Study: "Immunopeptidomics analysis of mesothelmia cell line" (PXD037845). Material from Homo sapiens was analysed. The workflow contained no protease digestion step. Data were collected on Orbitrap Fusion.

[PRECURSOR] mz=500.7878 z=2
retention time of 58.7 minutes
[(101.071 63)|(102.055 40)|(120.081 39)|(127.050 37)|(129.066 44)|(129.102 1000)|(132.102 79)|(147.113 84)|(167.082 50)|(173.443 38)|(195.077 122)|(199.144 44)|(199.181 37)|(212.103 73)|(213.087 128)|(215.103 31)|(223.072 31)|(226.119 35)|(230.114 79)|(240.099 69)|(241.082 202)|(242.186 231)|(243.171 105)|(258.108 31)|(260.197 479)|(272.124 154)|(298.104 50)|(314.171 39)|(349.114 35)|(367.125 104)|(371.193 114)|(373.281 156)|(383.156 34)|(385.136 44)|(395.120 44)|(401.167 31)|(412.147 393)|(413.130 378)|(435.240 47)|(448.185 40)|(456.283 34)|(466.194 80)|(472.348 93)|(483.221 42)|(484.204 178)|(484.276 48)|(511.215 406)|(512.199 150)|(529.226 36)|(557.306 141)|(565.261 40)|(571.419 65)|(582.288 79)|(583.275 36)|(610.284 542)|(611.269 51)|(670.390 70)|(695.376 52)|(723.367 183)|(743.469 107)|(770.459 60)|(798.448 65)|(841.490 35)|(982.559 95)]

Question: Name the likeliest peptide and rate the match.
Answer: QEGDVVLKI
Conf.: high

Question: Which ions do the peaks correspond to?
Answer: {"101.071": "a1", "102.055": "E immonium", "132.102": "y1", "199.144": "internal VV", "215.103": "internal DV", "230.114": "a2", "240.099": "b2-H2O", "241.082": "b2-NH3", "242.186": "y2-H2O", "243.171": "y2-NH3", "258.108": "b2", "260.197": "y2", "272.124": "internal GDV", "298.104": "b3-NH3", "314.171": "internal DVV", "371.193": "internal GDVV", "373.281": "y3", "401.167": "internal EGDV", "412.147": "b4-H2O", "413.130": "b4-NH3", "435.240": "b8^2", "472.348": "y4", "511.215": "b5-H2O", "512.199": "b5-NH3", "529.226": "b5", "571.419": "y5", "610.284": "b6-H2O", "611.269": "b6-NH3", "723.367": "b7-H2O", "743.469": "y7"}

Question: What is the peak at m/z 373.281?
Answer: The ion y3 gives the peak at m/z 373.281; it corresponds to the last 3 residues (LKI), charge 1+.